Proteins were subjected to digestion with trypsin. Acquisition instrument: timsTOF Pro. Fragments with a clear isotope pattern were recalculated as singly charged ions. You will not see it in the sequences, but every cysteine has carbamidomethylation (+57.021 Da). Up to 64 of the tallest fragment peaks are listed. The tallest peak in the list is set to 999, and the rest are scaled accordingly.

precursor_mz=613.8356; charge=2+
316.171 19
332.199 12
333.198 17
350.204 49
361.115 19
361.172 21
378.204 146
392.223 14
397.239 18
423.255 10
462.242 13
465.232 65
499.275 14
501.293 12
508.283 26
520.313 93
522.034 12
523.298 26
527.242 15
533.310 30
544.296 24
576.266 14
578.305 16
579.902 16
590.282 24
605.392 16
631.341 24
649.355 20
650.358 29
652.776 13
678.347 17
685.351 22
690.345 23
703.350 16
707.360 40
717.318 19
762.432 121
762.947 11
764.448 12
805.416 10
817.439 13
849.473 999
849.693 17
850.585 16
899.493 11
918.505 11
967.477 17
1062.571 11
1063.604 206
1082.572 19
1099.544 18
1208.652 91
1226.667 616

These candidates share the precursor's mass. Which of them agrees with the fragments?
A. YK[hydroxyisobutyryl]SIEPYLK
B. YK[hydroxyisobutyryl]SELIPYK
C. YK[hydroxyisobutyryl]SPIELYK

A = YK[hydroxyisobutyryl]SIEPYLK. For the b and y ions, the match counts are 10 for A, 7 for B and 7 for C.

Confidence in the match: 90%
Fragment annotation: y5-H2O++ at 316.171, a2+ at 350.204, b2-NH3+ at 361.172, b2+ at 378.204, y3+ at 423.255, b3+ at 465.232, y4+ at 520.313, y8-H2O++ at 523.298, internal K[hydroxyisobutyryl]SIE at 544.296, y5-H2O+ at 631.341, y5+ at 649.355, b5+ at 707.360, y6+ at 762.432, y7+ at 849.473, b7+ at 967.477, y8+ at 1063.604, precursor+ at 1226.667